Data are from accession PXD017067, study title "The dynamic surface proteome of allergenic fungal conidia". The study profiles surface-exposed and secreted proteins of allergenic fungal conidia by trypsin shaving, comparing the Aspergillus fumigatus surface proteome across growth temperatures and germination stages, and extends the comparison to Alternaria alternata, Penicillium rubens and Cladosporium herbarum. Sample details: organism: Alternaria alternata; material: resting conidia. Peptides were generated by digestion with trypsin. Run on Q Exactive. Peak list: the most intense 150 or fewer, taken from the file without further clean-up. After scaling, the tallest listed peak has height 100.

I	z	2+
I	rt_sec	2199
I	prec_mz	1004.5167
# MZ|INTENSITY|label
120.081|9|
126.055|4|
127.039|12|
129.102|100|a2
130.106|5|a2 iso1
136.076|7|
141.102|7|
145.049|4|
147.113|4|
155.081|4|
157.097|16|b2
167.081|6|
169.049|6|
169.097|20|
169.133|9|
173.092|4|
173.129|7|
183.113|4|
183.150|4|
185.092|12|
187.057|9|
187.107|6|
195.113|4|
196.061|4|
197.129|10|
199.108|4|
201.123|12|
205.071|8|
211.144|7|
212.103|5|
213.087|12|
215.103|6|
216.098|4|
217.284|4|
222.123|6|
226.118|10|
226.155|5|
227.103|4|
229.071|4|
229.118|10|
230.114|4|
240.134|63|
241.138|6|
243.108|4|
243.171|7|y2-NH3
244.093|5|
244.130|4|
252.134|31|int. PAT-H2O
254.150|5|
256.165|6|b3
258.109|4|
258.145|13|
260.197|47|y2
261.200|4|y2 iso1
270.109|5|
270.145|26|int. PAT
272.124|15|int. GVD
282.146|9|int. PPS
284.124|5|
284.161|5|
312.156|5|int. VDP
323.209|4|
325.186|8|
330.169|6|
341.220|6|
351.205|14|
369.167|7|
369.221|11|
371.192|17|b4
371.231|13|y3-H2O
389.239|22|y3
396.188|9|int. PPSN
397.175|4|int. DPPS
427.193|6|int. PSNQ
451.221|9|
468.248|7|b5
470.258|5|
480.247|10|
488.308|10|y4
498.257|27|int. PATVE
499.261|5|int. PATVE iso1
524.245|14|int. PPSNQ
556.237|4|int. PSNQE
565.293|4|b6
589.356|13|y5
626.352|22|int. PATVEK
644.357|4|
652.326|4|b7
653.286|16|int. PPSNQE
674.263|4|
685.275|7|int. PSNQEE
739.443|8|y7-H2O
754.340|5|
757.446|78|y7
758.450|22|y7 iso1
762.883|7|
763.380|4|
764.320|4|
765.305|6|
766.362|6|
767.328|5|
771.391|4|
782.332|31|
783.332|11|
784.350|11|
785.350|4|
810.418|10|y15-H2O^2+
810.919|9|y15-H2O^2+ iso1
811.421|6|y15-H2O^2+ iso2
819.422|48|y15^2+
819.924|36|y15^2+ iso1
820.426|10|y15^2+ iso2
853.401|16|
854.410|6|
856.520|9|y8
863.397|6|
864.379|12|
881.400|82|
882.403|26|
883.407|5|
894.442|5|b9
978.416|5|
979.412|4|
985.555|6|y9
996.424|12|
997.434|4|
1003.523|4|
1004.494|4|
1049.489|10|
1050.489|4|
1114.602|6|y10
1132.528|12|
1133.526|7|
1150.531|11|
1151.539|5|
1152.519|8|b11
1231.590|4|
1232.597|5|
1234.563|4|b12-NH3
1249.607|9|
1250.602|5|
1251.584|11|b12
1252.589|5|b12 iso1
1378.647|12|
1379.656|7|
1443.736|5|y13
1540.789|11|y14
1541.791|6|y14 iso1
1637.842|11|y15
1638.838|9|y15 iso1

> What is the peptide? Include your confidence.
VGVDPPSNQEEVPATVEKL
Probability correct: 99%
Other contenders: none close